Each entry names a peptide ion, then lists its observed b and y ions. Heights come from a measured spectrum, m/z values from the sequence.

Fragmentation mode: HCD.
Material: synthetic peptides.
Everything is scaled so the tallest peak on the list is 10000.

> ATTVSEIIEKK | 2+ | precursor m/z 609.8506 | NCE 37
	147.113 | 1801 y1
	173.092 | 2800 b2
	274.140 | 900 b3
	275.208 | 5498 y2
	373.208 | 300 b4
	404.250 | 3000 y3
	423.750 | 700 y7^2
	473.284 | 600 y8^2
	517.334 | 3301 y4
	523.808 | 500 y9^2
	574.332 | 300 y10^2
	589.283 | 100 b6
	630.419 | 2300 y5
	759.461 | 1600 y6
	846.493 | 10000 y7
	945.562 | 2700 y8
	1046.609 | 2200 y9
	1147.657 | 100 y10

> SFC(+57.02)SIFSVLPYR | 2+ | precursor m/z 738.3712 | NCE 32
	175.119 | 2000 y1
	235.108 | 2400 b2
	395.138 | 1200 b3
	435.235 | 6499 y3
	482.170 | 600 b4
	548.319 | 3601 y4
	595.254 | 400 b5
	647.388 | 1400 y5
	734.420 | 5098 y6
	881.488 | 10000 y7
	994.572 | 2000 y8
	1081.604 | 3101 y9
	1241.635 | 2000 y10

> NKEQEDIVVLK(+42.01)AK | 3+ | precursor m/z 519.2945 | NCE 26
	147.113 | 500 y1
	218.150 | 300 y2
	300.708 | 1100 y5^2
	350.242 | 900 y6^2
	372.662 | 1600 b6^2
	388.255 | 2400 y3
	429.204 | 900 b7^2
	478.738 | 600 b8^2
	501.340 | 5801 y4
	600.408 | 10000 y5
	629.289 | 200 b5
	699.476 | 5498 y6
	744.316 | 6299 b6
	812.560 | 600 y7
	857.400 | 5898 b7
	927.587 | 300 y8
	956.468 | 2500 b8
	1055.537 | 300 b9

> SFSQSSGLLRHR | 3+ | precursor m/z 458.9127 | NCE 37
	175.119 | 5898 y1
	235.108 | 1801 b2
	291.185 | 100 y4^2
	312.178 | 1400 y2
	322.140 | 200 b3
	347.727 | 200 y5^2
	376.238 | 500 y6^2
	419.754 | 900 y7^2
	463.270 | 3701 y8^2
	527.299 | 2200 y9^2
	532.280 | 1100 b10^2
	570.815 | 10000 y10^2
	581.363 | 100 y4
	644.349 | 400 y11^2
	838.501 | 200 y7
	925.533 | 500 y8

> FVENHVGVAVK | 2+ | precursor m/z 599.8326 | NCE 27
	147.113 | 4800 y1
	246.181 | 2100 y2
	247.144 | 5698 b2
	317.218 | 2600 y3
	355.221 | 400 y7^2
	376.187 | 1400 b3
	392.193 | 200 b7^2
	412.243 | 2000 y8^2
	416.287 | 300 y4
	441.727 | 300 b8^2
	473.308 | 3999 y5
	476.764 | 7598 y9^2
	490.230 | 700 b4
	526.298 | 5098 y10^2
	572.377 | 2900 y6
	627.289 | 2000 b5
	709.436 | 3000 y7
	726.357 | 2600 b6
	783.378 | 800 b7
	823.478 | 3999 y8
	882.447 | 2100 b8
	952.521 | 10000 y9
	953.484 | 6602 b9
	1051.589 | 500 y10
	1052.552 | 3999 b10

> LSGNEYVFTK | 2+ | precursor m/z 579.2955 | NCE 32
	147.113 | 2400 y1
	201.123 | 3701 b2
	248.160 | 4600 y2
	372.188 | 400 b4
	395.229 | 8501 y3
	494.297 | 4299 y4
	501.230 | 400 b5
	657.361 | 3201 y5
	786.403 | 2100 y6
	900.446 | 1500 y7
	957.468 | 7598 y8
	1044.500 | 10000 y9

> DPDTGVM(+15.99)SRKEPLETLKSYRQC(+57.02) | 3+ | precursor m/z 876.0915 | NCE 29
	179.048 | 1429 y1
	213.087 | 3571 b2
	328.114 | 3571 b3
	421.203 | 1429 y6^2
	429.162 | 2143 b4
	463.208 | 714 y3
	477.745 | 714 y7^2
	486.183 | 1429 b5
	528.269 | 2143 y8^2
	585.251 | 1429 b6
	592.790 | 714 y9^2
	616.782 | 1429 b11^2
	626.271 | 2143 y4
	697.858 | 5000 y11^2
	713.304 | 10000 y5
	721.851 | 714 b13^2
	786.372 | 1429 b14^2
	841.398 | 8571 y6
	893.438 | 1429 b16^2
	947.994 | 714 y15^2
	954.483 | 2857 y7
	957.485 | 714 b17^2
	1021.512 | 1429 y16^2
	1055.530 | 3571 y8
	1099.556 | 1429 y18^2
	1150.080 | 1429 y19^2
	1184.573 | 2143 y9
	1207.594 | 1429 y20^2
	1232.558 | 1429 b11
	1394.710 | 2143 y11

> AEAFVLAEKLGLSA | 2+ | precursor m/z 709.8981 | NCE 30
	177.087 | 3301 y2
	201.087 | 6802 b2
	272.124 | 10000 b3
	290.171 | 200 y3
	419.193 | 4099 b4
	460.277 | 500 y5
	518.261 | 2300 b5
	588.372 | 2200 y6
	631.345 | 1000 b6
	702.382 | 500 b7
	717.414 | 3301 y7
	788.451 | 6001 y8
	831.425 | 300 b8
	901.535 | 7798 y9
	1000.604 | 2600 y10
	1072.604 | 300 b10
	1129.625 | 1000 b11
	1147.672 | 800 y11
	1218.709 | 600 y12
	1242.709 | 300 b12

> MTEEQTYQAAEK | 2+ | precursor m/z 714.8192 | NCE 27
	147.113 | 1700 y1
	233.095 | 6201 b2
	276.155 | 2200 y2
	347.193 | 3101 y3
	362.138 | 2300 b3
	418.230 | 4299 y4
	469.733 | 600 y8^2
	491.181 | 3201 b4
	534.254 | 400 y9^2
	546.288 | 3899 y5
	598.775 | 1200 y10^2
	619.239 | 1700 b5
	649.299 | 2600 y11^2
	709.352 | 6699 y6
	720.287 | 1200 b6
	810.399 | 10000 y7
	883.350 | 400 b7
	938.458 | 7500 y8
	1011.409 | 500 b8
	1067.500 | 6802 y9
	1082.446 | 400 b9
	1153.483 | 300 b10
	1196.543 | 6699 y10
	1282.526 | 300 b11
	1297.591 | 2000 y11

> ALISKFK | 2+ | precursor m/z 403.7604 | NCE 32
	147.113 | 1600 y1
	185.128 | 5200 b2
	294.181 | 7598 y2
	298.213 | 200 b3
	311.700 | 1100 y5^2
	368.242 | 700 y6^2
	422.276 | 2200 y3
	509.308 | 10000 y4
	622.392 | 8901 y5
	735.476 | 600 y6

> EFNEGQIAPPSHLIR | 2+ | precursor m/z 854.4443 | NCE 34
	175.119 | 800 y1
	277.118 | 500 b2
	288.203 | 300 y2
	391.161 | 700 b3
	401.287 | 300 y3
	410.245 | 500 y7^2
	520.204 | 300 b4
	538.346 | 300 y4
	577.225 | 200 b5
	625.378 | 200 y5
	705.284 | 300 b6
	722.431 | 900 y6
	818.368 | 200 b7
	819.484 | 10000 y7
	890.521 | 5400 y8
	1003.605 | 2500 y9
	1131.663 | 600 y10
	1188.685 | 1500 y11
	1317.727 | 400 y12